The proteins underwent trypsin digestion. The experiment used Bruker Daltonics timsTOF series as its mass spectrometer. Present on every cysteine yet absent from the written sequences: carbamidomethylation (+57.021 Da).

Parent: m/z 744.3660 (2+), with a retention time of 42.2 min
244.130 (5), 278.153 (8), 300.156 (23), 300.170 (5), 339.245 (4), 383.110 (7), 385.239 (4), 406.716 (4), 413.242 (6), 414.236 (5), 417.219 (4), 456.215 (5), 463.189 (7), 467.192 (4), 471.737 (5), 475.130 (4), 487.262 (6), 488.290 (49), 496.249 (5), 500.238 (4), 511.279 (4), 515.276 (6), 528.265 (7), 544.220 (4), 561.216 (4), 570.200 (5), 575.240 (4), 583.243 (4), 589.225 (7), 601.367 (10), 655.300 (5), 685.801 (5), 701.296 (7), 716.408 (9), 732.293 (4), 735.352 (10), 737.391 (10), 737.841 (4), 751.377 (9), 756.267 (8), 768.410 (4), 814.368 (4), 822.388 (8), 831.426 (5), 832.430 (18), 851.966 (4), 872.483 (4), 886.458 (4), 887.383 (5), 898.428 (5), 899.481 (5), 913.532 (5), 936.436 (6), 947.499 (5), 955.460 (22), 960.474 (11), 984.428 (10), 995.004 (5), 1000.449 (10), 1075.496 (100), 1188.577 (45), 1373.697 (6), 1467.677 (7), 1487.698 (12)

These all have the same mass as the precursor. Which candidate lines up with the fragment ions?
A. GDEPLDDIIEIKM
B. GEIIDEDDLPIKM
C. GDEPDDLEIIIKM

Choose B, GEIIDEDDLPIKM. b and y ions matched: 1 for A, 12 for B and 2 for C.

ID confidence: 0.99
Peak annotations:
mz,ion
278.153,y2
300.156,b3
413.242,b4
471.737,y8-H2O(2+)
475.130,int. DEDD
488.290,y4
528.265,b5
601.367,y5
716.408,y6
735.352,p-H2O(2+)
831.426,y7
960.474,y8
1000.449,b9
1075.496,y9
1188.577,y10